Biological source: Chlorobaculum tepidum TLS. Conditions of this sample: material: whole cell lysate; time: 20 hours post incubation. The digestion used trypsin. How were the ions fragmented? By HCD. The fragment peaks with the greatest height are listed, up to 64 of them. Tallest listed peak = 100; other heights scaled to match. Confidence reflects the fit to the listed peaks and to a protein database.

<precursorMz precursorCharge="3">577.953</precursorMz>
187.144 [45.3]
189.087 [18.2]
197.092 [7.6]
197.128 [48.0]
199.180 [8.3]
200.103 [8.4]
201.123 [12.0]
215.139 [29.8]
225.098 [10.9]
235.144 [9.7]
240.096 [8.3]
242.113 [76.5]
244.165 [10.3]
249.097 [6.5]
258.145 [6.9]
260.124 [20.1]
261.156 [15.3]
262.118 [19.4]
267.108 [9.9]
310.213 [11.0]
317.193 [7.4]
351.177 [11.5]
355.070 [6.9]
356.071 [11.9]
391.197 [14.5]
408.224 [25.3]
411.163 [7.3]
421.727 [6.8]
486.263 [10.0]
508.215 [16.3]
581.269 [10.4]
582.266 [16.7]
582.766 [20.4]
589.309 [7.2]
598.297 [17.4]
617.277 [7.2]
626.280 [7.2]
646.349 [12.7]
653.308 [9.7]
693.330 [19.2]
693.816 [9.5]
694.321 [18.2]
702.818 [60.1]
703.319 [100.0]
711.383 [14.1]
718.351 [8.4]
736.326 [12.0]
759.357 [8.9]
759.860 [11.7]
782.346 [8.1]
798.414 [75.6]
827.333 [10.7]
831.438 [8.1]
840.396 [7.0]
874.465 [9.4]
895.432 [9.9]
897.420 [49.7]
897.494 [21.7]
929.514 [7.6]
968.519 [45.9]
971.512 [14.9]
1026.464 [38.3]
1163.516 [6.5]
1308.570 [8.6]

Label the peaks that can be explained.
y3 317.19, y7 693.33, y8 840.40, y9 897.42, y10 1026.46, y11 1163.52, y11^2 582.27, y14^2 702.82, y15^2 759.36, b2 215.14, y14-18^2 693.82, b2-18 197.13, b3-18 310.21, a2 187.14, internal-PGS 242.11, internal-GGF 262.12, internal-GSHE 411.16, internal-PGSHE 508.22, y11^2 iso1 582.77, y14^2 iso1 703.32, y15^2 iso1 759.86

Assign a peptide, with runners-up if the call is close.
{"LTLPGSHEGFDGGFAAR": "99%"}